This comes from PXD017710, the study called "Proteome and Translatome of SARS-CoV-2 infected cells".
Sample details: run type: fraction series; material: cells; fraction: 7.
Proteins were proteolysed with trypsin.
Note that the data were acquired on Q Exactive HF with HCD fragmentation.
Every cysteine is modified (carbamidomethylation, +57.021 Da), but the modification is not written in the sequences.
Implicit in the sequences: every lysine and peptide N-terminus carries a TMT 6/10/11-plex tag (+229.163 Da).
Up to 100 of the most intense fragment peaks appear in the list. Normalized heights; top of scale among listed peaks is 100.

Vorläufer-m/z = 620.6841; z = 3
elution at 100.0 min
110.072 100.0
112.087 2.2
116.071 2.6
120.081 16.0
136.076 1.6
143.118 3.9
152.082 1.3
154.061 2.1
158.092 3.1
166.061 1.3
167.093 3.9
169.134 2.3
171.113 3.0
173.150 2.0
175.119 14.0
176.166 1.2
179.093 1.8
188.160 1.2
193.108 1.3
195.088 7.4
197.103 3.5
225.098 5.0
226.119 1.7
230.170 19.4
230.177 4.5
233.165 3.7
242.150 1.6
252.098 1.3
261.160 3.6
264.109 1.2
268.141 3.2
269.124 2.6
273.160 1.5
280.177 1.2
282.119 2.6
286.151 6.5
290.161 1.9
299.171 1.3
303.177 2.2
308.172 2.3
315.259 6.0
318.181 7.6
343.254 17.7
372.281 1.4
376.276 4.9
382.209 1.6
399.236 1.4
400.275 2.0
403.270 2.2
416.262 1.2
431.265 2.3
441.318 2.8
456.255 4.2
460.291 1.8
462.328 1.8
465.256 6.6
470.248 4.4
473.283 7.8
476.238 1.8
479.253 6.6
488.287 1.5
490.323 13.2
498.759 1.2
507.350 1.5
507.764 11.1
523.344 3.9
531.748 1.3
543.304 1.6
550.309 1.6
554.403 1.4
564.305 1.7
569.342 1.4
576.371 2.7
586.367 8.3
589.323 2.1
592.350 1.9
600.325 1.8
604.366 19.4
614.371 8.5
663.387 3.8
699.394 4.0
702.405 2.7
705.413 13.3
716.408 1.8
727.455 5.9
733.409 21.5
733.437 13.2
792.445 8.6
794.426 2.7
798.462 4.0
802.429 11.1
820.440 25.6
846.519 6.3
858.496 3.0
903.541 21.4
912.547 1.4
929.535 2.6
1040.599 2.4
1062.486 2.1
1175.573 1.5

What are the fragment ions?
175.12 y1 +R; 303.18 y2 +Q; 416.26 y3 +L; 473.28 y4 +G; 586.37 y5 +L; 733.44 y6 +F; 846.52 y7 +I; 903.54 y8 +G; 1040.60 y9 +H; 343.25 b1 +L; 490.32 b2 +F; 604.37 b3 +N; 733.41 b4 +E; 820.44 b5 +S; 479.25 b6++ +H; 507.76 b7++ +G; 564.31 b8++ +I; 158.09 y1-NH3; 286.15 y2-NH3; 399.24 y3-NH3; 456.26 y4-NH3; 569.34 y5-NH3; 716.41 y6-NH3; 802.43 b5-H2O; 470.25 b6-H2O++; 498.76 b7-H2O++; 315.26 a1; 462.33 a2; 576.37 a3; 705.41 a4; 792.45 a5; 143.12 internal-GI-CO; 167.09 internal-HG-CO; 171.11 internal-GI; 195.09 internal-HG; 197.10 internal-SH-CO; 225.10 internal-SH; 233.17 internal-IF-CO; 242.15 internal-LQ; 261.16 internal-IF; 264.11 internal-SHG-H2O; 282.12 internal-SHG; 299.17 internal-GLQ; 308.17 internal-HGI; 318.18 internal-GIF; 431.27 internal-GIFL; 110.07 Imm-H; 112.09 Imm-R-NH3; 120.08 Imm-F; 230.17 tag ion

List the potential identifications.
LFNESHGIFLGLQR [high, 99%]

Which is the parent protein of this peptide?
Nuclear pore complex protein Nup85 (NUP85, Q9BW27), residues 71 to 84.